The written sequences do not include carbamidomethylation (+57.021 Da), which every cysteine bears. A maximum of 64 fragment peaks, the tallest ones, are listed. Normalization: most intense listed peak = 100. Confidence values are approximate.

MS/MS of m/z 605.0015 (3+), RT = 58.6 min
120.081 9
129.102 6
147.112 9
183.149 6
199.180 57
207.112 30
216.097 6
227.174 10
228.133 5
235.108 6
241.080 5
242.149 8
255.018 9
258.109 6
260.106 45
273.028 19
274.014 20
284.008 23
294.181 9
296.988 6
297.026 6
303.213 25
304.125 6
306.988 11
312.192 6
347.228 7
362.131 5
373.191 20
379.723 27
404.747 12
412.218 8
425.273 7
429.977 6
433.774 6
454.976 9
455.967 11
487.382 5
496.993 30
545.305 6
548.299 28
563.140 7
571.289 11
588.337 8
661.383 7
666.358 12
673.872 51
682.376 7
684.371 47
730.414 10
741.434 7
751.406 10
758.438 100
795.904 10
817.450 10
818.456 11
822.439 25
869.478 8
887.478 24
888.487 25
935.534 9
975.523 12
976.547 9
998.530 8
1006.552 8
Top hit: MQIPTLLQEPLSNSLK as its M+1 isotope
Assignment confidence: good
Lower-ranked matches: none found
Mods: none
Molecular formula: C80H138N20O25S
Theoretical neutral mass: 1810.9863 Da
Cleavages seen: 10 of 15
From protein: Transcriptional regulator Kaiso (ZBTB33, Q86T24)
Protein's organism: Homo sapiens
Neutral mass: 1811.983 Da (M+1 peak)
Fragment matches:
129.102 → y1-H2O
147.112 → y1
260.106 → b2
294.181 → internal IPT-H2O
312.192 → internal IPT
347.228 → y3
373.191 → b3
379.723 → y7++
412.218 → internal PLSN
425.273 → internal IPTL
548.299 → y5
571.289 → b5
661.383 → y6
666.358 → b6-H2O
682.376 → internal PTLLQE
684.371 → b6
758.438 → y7
869.478 → y8-H2O
887.478 → y8
888.487 → y8 13C

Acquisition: Species of origin: Homo sapiens. Proteins were proteolysed with trypsin. The experiment used HCD for fragmentation.